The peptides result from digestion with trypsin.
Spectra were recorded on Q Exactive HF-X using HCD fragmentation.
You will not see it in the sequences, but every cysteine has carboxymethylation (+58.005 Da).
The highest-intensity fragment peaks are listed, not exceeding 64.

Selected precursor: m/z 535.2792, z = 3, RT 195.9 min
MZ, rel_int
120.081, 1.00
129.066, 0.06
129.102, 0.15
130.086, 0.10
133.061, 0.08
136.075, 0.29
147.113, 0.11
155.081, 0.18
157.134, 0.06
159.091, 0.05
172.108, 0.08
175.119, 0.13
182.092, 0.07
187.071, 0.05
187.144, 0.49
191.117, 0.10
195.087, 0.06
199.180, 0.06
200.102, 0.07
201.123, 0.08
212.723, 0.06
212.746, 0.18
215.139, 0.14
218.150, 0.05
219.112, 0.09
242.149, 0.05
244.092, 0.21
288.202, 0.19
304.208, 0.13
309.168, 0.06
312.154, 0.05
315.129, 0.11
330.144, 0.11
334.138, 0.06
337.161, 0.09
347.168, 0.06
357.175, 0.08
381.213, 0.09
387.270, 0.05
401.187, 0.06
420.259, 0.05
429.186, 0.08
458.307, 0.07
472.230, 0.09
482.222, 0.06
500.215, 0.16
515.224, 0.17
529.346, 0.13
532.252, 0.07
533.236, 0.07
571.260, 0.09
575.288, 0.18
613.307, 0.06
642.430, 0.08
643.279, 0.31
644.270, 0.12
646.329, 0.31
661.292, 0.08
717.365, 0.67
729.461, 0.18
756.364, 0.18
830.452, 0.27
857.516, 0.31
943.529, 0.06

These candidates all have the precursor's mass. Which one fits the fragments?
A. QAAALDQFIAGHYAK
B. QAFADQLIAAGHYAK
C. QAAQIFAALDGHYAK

QAFADQLIAAGHYAK, labeled B. Tally of matched b and y ions: 6 for A, 12 for B and 5 for C.

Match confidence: 0.99
Matched peaks: 147.113 y1 | 218.150 y2 | 381.213 y3 | 575.288 y5 | 646.329 y6 | 717.365 y7 | 830.452 y8 | 943.529 y9 | 200.102 b2 | 347.168 b3 | 533.236 b5 | 661.292 b6 | 129.102 y1-H2O | 130.086 y1-NH3 | 201.123 y2-NH3 | 182.092 b2-H2O | 330.144 b3-NH3 | 401.187 b4-NH3 | 515.224 b5-H2O | 643.279 b6-H2O | 644.270 b6-NH3 | 756.364 b7-H2O | 172.108 a2 | 129.066 internal AG | 187.071 internal AD | 191.117 internal AF-CO | 195.087 internal GH | 219.112 internal AF | 242.149 internal QL | 244.092 internal DQ | 315.129 internal ADQ | 334.138 internal FAD | 337.161 internal AAGH | 357.175 internal DQL | 429.186 internal AGHY | 120.081 imm F | 136.075 imm Y